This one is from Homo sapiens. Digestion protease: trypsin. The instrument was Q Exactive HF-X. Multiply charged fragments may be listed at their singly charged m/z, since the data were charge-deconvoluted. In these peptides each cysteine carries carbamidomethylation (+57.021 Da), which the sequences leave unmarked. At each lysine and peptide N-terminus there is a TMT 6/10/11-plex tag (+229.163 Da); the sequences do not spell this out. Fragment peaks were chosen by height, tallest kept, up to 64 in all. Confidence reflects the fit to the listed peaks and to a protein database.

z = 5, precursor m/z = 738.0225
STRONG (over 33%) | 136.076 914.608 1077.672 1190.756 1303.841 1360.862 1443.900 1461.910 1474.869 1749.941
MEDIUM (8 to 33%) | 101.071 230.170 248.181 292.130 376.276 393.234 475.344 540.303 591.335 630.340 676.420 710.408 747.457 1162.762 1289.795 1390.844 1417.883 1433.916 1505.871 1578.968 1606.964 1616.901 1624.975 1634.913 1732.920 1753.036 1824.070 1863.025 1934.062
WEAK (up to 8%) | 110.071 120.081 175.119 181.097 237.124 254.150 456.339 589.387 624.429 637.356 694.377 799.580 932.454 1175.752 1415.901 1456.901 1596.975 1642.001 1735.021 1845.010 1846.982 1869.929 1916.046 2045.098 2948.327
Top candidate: KLVDYILGTYQAIDEDTNKAASNVK
Certainty: 99%
PTMs: only the fixed ones
Calculated monoisotopic mass: 3685.0750 Da
Cleavages seen: 21 of 24
Source protein: Desmoglein-3 (DSG3, P32926)
Location: 400-424
Organism: Homo sapiens
Neutral mass: 3685.076 Da
Residues the ladder does not order: K1-V3, K19-A20
Identified fragments:
| m/z | ion |
|---|---|
| 101.071 | immonium Q |
| 136.076 | immonium Y |
| 230.170 | whole tag |
| 292.130 | YQ internal |
| 376.276 | y1 |
| 475.344 | y2 |
| 589.387 | y3 |
| 676.420 | y4 |
| 747.457 | y5 |
| 799.580 | b3 |
| 914.608 | b4 |
| 1077.672 | b5 |
| 1162.762 | a6 |
| 1175.752 | y7 |
| 1190.756 | b6 |
| 1289.795 | y8 |
| 1303.841 | b7 |
| 1360.862 | b8 |
| 1390.844 | y9 |
| 1433.916 | a9 |
| 1443.900 | b9-H2O |
| 1461.910 | b9 |
| 1505.871 | y10 |
| 1596.975 | a10 |
| 1606.964 | b10-H2O |
| 1616.901 | y11-H2O |
| 1624.975 | b10 |
| 1634.913 | y11 |
| 1732.920 | y12-NH3 |
| 1735.021 | b11-H2O |
| 1749.941 | y12 |
| 1753.036 | b11 |
| 1824.070 | b12 |
| 1845.010 | y13-H2O |
| 1863.025 | y13 |
| 1916.046 | y14-H2O |
| 1934.062 | y14 |
| 2045.098 | y15-NH3 |